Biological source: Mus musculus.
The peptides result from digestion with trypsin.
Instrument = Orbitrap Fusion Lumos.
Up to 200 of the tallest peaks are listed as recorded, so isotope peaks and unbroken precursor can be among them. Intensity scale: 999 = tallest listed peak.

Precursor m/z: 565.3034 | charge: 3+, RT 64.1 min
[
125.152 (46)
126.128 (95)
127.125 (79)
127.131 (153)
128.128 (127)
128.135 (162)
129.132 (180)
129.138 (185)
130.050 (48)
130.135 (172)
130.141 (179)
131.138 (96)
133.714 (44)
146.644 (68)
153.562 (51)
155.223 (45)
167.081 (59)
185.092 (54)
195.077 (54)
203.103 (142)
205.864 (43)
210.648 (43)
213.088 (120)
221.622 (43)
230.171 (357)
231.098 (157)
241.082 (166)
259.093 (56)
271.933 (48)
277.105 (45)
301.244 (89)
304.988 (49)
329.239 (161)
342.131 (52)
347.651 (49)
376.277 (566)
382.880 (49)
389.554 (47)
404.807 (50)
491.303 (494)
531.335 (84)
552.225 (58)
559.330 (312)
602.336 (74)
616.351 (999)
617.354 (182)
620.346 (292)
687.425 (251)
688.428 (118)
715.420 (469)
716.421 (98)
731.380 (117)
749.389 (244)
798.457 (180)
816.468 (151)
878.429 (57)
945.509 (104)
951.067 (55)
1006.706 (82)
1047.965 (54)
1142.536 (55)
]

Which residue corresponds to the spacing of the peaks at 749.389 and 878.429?
The residue matching the gap of 129.040 is glutamate (E), residue mass 129.043.

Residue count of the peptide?
The peptide has 11 residues.

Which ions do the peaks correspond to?
376.277 y1, 491.303 y2, 620.346 y3, 749.389 y4, 878.429 y5, 329.239 b1, 559.330 b3, 616.351 b4, 715.420 b5, 816.468 b6, 945.509 b7, 602.336 y3-H2O, 731.380 y4-H2O, 798.457 b6-H2O, 301.244 a1, 531.335 a3, 687.425 a5, 203.103 int(TE-CO), 213.088 int(TE-H2O), 231.098 int(TE), 241.082 int(EE-H2O), 259.093 int(EE), 230.171 tag ion, 126.128 reporter ion, 127.125 reporter ion, 127.131 reporter ion, 128.128 reporter ion, 128.135 reporter ion, 129.132 reporter ion, 129.138 reporter ion, 130.135 reporter ion, 130.141 reporter ion, 131.138 reporter ion, 617.354 b4 iso1, 688.428 a5 iso1, 716.421 b5 iso1

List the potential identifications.
[TMT6plex]-VTEGVTEEEDK[TMT6plex], probability 99%

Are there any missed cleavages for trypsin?
No, none.